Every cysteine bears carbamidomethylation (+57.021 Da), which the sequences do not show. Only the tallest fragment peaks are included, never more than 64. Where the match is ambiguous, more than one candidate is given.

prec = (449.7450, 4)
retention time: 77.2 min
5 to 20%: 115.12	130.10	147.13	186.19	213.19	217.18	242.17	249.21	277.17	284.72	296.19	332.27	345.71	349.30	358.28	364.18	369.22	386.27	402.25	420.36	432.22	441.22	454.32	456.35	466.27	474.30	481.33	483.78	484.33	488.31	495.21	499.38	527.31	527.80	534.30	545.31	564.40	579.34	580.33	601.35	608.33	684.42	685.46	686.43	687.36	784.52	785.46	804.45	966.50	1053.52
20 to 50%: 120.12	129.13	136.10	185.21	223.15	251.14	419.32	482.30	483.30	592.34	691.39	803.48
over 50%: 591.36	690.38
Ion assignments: immonium F 120.12, y1-H2O or b2^2 129.13, immonium Y 136.10, y1 147.13, y6^2 296.19, y3 332.27, y7^2 345.71, a3 358.28, b3-NH3 369.22, b3 386.27, y8^2 or y4-NH3 402.25, y4 419.32, y4 13C 420.36, b4-H2O 481.33, b4-NH3 482.30, y9^2 483.78, b8-H2O^2 488.31, b4 499.38, y10^2 527.31, y5 534.30, b5-NH3 579.34, y6 591.36, y6 13C 592.34, y7 690.38, y7 13C 691.39, y8 803.48, y8 13C 804.45, y9 966.50, y10 1053.52
Ranked matches:
#1 QKEIPFSYLVGDSGKK (99%)
Modifications: none | Chemical formula: C82H130N20O25 | Calculated mass: 1794.9516 Da | Precursor mass error: -0.4 ppm | Matched intensity: 58% | Bonds covered: 11 of 15 | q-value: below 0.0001 | Protein: LINE-1 type transposase domain-containing protein 1 (L1TD1, Q5T7N2) | Location: 506-521 | Organism: Homo sapiens | Precursor neutral mass: 1794.951 Da | Residues whose order the peaks leave open: Q1-E3, P5-F6, G14-K15

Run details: organism=Homo sapiens. The digesting enzyme was trypsin. The instrument in this experiment was Orbitrap Fusion Lumos; ions were fragmented by HCD. MS2 resolution: low (0.5 m/z tolerance).